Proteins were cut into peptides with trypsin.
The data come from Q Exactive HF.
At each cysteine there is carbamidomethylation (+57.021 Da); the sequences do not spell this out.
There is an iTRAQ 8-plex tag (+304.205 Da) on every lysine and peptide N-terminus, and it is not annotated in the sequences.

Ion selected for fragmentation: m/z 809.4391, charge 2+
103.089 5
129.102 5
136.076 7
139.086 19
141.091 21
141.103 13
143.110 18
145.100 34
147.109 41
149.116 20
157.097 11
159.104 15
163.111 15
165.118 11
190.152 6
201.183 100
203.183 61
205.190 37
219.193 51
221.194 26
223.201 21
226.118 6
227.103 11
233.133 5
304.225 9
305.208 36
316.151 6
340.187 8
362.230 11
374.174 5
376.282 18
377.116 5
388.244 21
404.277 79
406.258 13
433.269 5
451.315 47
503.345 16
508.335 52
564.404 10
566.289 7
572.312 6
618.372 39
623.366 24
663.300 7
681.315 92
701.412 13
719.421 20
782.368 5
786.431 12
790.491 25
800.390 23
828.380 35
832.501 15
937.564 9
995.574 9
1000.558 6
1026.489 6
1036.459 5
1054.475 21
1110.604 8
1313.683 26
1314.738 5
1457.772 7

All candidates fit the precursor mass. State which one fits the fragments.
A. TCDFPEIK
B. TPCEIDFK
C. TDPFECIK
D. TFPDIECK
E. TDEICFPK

A, that is, TCDFPEIK.

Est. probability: 0.98
Peaks accounted for:
451.32 → y1
564.40 → y2
790.49 → y4
937.56 → y5
406.26 → b1
566.29 → b2
681.32 → b3
828.38 → b4
1054.48 → b6
663.30 → b3-H2O
1036.46 → b6-H2O
800.39 → a4
340.19 → internal-PEI